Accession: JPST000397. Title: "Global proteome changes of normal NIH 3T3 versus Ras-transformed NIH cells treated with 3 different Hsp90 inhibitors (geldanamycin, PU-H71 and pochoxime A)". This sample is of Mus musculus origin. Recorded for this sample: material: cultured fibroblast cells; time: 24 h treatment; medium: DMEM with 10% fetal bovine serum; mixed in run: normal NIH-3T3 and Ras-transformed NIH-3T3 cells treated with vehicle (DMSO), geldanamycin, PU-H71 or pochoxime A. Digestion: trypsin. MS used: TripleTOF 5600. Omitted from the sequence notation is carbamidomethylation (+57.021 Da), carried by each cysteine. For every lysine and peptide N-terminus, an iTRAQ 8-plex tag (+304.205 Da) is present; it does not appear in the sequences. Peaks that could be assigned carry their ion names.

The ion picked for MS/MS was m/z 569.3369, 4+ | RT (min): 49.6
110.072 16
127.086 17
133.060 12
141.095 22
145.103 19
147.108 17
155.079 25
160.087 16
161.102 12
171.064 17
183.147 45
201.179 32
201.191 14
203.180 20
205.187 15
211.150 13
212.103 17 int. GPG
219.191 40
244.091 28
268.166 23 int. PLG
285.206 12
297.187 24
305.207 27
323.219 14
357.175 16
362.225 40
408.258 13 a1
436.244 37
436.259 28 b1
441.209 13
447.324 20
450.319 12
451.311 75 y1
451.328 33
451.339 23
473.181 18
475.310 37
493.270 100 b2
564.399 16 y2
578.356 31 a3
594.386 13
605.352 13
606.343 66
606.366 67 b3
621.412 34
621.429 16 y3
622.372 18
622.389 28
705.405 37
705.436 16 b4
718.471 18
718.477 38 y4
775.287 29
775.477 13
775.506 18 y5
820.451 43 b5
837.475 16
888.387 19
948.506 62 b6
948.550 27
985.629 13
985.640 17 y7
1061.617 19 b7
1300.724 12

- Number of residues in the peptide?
  16 residues in total.

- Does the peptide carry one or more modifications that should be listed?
  No reportable modification.

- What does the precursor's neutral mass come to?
  2273.318 Da, the result of (m/z minus 1.00728) times 4.

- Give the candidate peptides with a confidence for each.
    MGLVDQLVEPLGPGIK (prob. 0.99)

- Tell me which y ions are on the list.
  y1, y2, y3, y4, y5 and y7.

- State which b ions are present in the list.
  b1, b2, b3, b4, b5, b6 and b7.

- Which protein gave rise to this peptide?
  Trifunctional enzyme subunit alpha, mitochondrial (Hadha, Q8BMS1), residues 215 to 230.

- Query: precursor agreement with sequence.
  The theoretical m/z is 569.3392, which gives an error of -4.1 ppm.